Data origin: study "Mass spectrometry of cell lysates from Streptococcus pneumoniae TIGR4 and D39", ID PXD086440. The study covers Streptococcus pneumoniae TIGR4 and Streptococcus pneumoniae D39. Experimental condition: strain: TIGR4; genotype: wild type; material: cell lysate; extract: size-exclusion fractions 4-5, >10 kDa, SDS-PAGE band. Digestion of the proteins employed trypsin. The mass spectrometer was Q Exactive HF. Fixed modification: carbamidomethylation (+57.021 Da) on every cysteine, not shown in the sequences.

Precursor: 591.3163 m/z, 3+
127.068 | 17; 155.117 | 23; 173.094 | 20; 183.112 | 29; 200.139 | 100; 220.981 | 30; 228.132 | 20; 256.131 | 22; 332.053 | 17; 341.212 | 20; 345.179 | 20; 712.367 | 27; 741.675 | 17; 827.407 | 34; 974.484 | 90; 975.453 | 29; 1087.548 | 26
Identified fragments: y6 = 712.37, y7 +D = 827.41, y8 +F = 974.48, y9 +I = 1087.55, b2 +NL = 228.13, b3 +L = 341.21, a2 = 200.14
Shortlist:
1. NLLATTAIFDTVEHAR [90%]
Modified residues: none
Calculated mass: 1770.9264 Da
Precursor error: +0.4 ppm
Bonds covered: 6 of 15
Order taken from the database: N1-L2, A4-A7, T11-R16